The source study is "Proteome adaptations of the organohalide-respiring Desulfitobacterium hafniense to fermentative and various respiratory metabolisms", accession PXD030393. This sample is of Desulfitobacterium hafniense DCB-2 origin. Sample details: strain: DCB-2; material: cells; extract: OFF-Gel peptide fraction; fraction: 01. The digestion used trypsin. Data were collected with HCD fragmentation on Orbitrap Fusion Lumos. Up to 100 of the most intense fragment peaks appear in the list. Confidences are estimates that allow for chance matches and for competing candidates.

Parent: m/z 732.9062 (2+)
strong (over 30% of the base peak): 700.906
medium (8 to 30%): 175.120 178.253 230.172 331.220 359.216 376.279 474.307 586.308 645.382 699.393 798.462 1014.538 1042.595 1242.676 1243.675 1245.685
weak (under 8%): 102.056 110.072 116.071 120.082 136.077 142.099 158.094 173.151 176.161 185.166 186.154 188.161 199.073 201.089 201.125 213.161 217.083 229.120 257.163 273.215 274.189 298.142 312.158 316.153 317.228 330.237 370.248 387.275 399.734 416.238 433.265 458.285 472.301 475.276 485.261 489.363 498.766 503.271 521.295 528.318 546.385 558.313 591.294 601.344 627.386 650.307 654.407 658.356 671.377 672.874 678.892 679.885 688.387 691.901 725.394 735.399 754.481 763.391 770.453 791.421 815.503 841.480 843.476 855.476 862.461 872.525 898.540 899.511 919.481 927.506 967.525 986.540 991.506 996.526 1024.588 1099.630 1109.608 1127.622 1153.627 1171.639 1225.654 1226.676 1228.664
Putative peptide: [+229.1629]-EGSM[+15.9949]IVESLVR
Confidence: confident
Modified residues: a TMT 6/10/11-plex tag on the N-terminus and oxidation on M4 | Formula: C59[13C]4H110N15[15N]O21S | Calculated monoisotopic mass: 1463.7857 Da | Precursor error: +8.3 ppm | Bonds covered: 10 of 10 | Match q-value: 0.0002
Identified fragments: 175.12: y1, 274.19: y2, 387.28: y3, 474.31: y4, 815.50: y7, 359.22: b1, 416.24: b2, 503.27: b3, 650.31: b4, 763.39: b5, 862.46: b6, 991.51: b7, 158.09: y1-NH3, 257.16: y2-NH3, 370.25: y3-NH3, 898.54: y8-CH4SO, 1042.60: y10-CH4SO, 485.26: b3-H2O, 586.31: b4-CH4SO, 699.39: b5-CH4SO, 798.46: b6-CH4SO, 927.51: b7-CH4SO, 1014.54: b8-CH4SO, 1127.62: b9-CH4SO, 331.22: a1, 475.28: a3, 735.40: a5, 700.91: precursor-CH4SO++, 298.14: int VES-H2O, 316.15: int VES, 102.06: immonium E, 230.17: whole tag